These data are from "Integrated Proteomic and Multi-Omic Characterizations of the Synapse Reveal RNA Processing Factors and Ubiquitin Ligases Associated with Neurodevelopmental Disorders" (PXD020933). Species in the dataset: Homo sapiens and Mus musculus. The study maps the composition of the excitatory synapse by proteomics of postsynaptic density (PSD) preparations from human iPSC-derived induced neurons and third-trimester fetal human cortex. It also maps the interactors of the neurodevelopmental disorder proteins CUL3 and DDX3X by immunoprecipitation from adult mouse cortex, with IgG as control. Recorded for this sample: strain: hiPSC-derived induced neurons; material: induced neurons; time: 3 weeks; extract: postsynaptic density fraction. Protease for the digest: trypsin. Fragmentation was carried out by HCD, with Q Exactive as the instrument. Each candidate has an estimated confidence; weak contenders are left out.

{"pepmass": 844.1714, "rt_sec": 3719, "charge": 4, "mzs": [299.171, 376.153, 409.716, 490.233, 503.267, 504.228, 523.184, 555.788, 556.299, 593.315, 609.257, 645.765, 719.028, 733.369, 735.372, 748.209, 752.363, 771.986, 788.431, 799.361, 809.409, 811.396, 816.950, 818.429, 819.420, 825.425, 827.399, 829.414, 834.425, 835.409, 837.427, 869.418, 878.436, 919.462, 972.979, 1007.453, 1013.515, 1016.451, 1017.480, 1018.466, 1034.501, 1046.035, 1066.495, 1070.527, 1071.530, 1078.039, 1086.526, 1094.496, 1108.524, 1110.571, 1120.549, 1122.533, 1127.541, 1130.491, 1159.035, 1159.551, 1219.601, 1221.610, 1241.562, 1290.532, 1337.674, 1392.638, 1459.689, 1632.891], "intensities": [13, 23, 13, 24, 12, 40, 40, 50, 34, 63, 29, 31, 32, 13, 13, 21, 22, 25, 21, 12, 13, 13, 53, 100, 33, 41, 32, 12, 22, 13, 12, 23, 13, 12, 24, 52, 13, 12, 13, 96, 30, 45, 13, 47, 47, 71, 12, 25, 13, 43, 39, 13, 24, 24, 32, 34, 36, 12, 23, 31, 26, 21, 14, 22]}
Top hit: M[+15.9949]DLEKPNYIVPDYM[+15.9949]PVVYDKLPQPPSHR (strong, 90%)
Elemental formula: C153H233N37O45S2; Precursor mass error: +1.3 ppm; Intensity explained: 34%; From protein: Cytoplasmic dynein 1 heavy chain 1 (DYNC1H1, Q14204); Location: 3113-3140; Organism: Homo sapiens; Measured neutral mass: 3372.656 Da
Annotated peaks: 818.429: y7 | 1078.039: y18 2+ | 593.315: y5 | 816.950: y14 2+ | 1007.453: b8 | 1046.035: y18-CH4SO 2+ | 504.228: b8 2+ | 523.184: internal PDYM[+15.9949] | 1120.549: b9 | 1219.601: b10 | 719.028: y18 3+ | 376.153: b3 | 1632.891: y14 | 409.716: y7 2+